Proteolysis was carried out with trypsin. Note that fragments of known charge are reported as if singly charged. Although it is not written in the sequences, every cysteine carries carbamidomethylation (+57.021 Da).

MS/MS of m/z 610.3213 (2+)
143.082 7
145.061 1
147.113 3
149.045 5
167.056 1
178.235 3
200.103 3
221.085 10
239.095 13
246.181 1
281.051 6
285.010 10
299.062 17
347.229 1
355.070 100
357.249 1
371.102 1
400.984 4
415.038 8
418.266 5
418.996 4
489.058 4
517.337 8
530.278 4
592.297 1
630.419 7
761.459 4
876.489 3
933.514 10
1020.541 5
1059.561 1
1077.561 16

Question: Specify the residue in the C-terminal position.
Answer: The residue is lysine (K).

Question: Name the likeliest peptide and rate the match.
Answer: AAGSGDMIVATVK
Posterior probability: 99%

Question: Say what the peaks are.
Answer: 1077.561 -> y11; 933.514 -> y9; 517.337 -> y5; 143.082 -> b2; 630.419 -> y6; 418.266 -> y4; 1020.541 -> y10; 761.459 -> y7; 530.278 -> y11-H2O++; 147.113 -> y1; 876.489 -> y8; 200.103 -> b3; 246.181 -> y2; 347.229 -> y3

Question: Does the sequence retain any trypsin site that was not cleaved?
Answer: No site was missed.

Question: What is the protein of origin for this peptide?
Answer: Large ribosomal subunit protein uL14 (LOC118279949, Q962Y9, Spodoptera frugiperda), residues 54 to 66.

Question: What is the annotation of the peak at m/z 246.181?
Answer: The ion y2 gives the peak at m/z 246.181; it corresponds to the last 2 residues (VK), charge 1+.

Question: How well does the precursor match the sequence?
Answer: Calculation gives m/z 610.3212, hence an error of +0.2 ppm.